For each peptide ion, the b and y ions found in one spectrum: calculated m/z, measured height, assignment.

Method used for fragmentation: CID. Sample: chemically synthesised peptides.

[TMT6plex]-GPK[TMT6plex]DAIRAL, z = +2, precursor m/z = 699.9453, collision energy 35
(287.192 200) (b1)
(359.240 300) (y3)
(428.768 1500) (b4²⁺)
(464.287 400) (b5²⁺)
(472.324 200) (y4)
(508.327 300) (y7²⁺)
(520.829 600) (b6²⁺)
(543.361 9701) (y5)
(556.853 500) (y8²⁺)
(598.879 4199) (b7²⁺)
(634.398 2400) (b8²⁺)
(658.388 300) (y6)
(741.502 400) (b3)
(856.529 9999) (b4)
(927.566 200) (b5)
(1040.651 300) (b6)
(1112.699 400) (y8)

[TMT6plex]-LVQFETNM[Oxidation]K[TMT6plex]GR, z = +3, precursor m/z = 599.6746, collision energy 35
(476.266 6664) (y6²⁺)
(570.381 3332) (b3)
(727.885 6664) (y10²⁺)
(846.492 9999) (b5)

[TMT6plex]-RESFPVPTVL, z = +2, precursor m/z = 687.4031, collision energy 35
(231.170 300) (y2)
(386.271 200) (b1)
(423.737 1100) (b5²⁺)
(429.271 3401) (y4)
(473.271 3000) (b6²⁺)
(515.314 400) (b2)
(521.798 1200) (b7²⁺)
(572.322 5898) (b8²⁺)
(602.346 300) (b3)
(621.856 9999) (b9²⁺)
(625.392 500) (y6)
(749.414 1400) (b4)
(772.460 300) (y7)
(846.467 100) (b5)
(945.536 9701) (b6)
(1143.636 600) (b8)